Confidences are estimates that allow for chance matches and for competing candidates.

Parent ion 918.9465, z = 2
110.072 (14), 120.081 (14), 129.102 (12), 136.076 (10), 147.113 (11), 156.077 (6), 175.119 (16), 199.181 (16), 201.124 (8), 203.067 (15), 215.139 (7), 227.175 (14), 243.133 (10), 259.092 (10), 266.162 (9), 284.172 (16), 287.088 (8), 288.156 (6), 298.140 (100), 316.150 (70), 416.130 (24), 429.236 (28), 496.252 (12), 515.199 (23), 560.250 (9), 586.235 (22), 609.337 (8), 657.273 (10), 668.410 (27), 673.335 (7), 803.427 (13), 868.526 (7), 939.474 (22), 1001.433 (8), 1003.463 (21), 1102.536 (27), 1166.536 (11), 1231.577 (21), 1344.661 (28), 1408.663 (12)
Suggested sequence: DSLILEYGC(cam)LLM(ox)EHK [0.99]
Mods: carbamidomethylation on C9 and oxidation on M12
Precursor mass error: -0.7 ppm
Bond coverage: 9 of 14
From protein: Nuclear pore complex protein Nup85 (LOC118263953, A0A9R0CX24)
Location: 408-422
Taxon: Spodoptera frugiperda
Precursor neutral mass: 1835.878 Da
What each peak is:
y1: 147.113
y2: 284.172
y4: 560.250
y5: 673.335
y8: 1003.463
y9: 1166.536
y11: 1408.663
b2: 203.067
b3: 316.150
b4: 429.236
y1-18: 129.102
y2-18: 266.162
y4-64: 496.252
y5-64: 609.337
y8-64: 939.474
y9-64: 1102.536
y10-64: 1231.577
y11-64: 1344.661
b3-18: 298.140
a3: 288.156
LI-28 internal: 199.181
SL internal: 201.124
LE-28 internal: 215.139
LI internal: 227.175
LE internal: 243.133
immonium H: 110.072
immonium Y: 136.076

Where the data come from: The study covers Spodoptera frugiperda and Trichoplusia ni. The sample: strain: Sf21; material: cells; extract: tryptic peptides, high pH reversed-phase prefractionated; method: MaxQuant Andromeda peak list, HCD FTMS. Enzyme: trypsin. Fragments with a clear isotope pattern were recalculated as singly charged ions.